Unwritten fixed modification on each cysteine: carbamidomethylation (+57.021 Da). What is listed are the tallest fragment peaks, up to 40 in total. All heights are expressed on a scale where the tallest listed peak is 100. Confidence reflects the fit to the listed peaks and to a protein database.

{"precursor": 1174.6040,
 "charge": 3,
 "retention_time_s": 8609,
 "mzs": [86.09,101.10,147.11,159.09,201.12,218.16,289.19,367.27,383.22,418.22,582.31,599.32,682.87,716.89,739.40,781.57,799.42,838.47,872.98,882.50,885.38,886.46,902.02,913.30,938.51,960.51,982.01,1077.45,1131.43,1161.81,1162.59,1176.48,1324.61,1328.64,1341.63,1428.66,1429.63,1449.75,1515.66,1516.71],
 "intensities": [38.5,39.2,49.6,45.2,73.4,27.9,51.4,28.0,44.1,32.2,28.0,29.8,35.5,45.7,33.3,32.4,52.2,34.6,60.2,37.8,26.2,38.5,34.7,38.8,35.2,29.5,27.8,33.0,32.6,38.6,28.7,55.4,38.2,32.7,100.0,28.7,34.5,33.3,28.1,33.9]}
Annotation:
y1 +K: 147.11
y3 +AA: 289.19
y4 +E: 418.22
y8: 799.42
y9 +S: 886.46
y13: 1341.63
y14 +S: 1428.66
y15 +S: 1515.66
b13: 1449.75
b15(2+) +II: 838.47
y2-NH3: 201.12
y13-NH3: 1324.61
b16-H2O(2+): 872.98
b17-H2O(2+): 938.51
a1: 159.09
imm. L/I: 86.09
Assignment: WTPVHTVESIVLSIISMLSSPNDESPANVEAAK [90%]
Modified residues: none; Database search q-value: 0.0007; Protein match: E2 ubiquitin-conjugating enzyme (L484_025195, W9RUA6); Measured neutral mass: 3520.790 Da; Order taken from the database: W1-S13, S16-L18, P21-E24, P26-V29

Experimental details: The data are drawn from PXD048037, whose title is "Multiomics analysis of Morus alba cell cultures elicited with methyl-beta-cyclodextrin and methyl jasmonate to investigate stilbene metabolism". Species sampled: Morus alba. Conditions of this sample: material: suspension culture cells; extract: total protein, phenol extraction, tryptic digest; time: 24 h. Digestion was done with trypsin. Peptides were fragmented with CID and the spectra were recorded on 6550 iFunnel Q-TOF LC/MS.